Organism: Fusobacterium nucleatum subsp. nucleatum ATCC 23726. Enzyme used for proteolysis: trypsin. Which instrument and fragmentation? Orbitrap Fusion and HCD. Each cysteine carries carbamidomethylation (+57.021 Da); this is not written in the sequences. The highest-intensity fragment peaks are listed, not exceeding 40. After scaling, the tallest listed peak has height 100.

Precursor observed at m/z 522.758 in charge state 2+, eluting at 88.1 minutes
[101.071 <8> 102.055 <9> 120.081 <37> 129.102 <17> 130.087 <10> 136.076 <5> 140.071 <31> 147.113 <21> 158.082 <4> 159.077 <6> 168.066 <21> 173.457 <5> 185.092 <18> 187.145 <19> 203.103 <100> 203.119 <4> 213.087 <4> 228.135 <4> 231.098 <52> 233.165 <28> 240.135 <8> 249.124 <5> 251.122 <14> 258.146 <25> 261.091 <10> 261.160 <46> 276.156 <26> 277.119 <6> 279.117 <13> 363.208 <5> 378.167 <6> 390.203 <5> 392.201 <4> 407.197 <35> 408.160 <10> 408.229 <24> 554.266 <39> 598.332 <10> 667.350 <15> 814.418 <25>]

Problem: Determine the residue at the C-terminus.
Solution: K = lysine.

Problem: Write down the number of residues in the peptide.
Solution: 8 residues long.

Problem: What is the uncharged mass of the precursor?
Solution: Take the m/z, subtract 1.00728, multiply what remains by 2, and you get 1043.501 Da.

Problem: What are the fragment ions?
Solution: 147.113 y1 | 276.156 y2 | 407.197 y3 | 554.266 y4 | 667.350 y5 | 814.418 y6 | 231.098 b2 | 378.167 b3 | 129.102 y1-H2O | 130.087 y1-NH3 | 258.146 y2-H2O | 213.087 b2-H2O | 203.103 a2 | 233.165 int. FL-CO | 249.124 int. EF-CO | 251.122 int. FM-CO | 261.091 int. ME | 261.160 int. FL | 277.119 int. EF | 279.117 int. FM | 390.203 int. EFL | 392.201 int. LFM | 408.160 int. FME | 408.229 int. FLF | 102.055 E immonium | 120.081 F immonium

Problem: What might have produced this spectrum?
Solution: TEFLFMEK (firm, 99%)

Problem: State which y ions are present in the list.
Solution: y1, y2, y3, y4, y5 and y6.

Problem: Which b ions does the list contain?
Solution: b2 and b3.

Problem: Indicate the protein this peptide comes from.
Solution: Phosphoenolpyruvate-protein phosphotransferase (ptsP, D5RFR8), residues 300 to 307.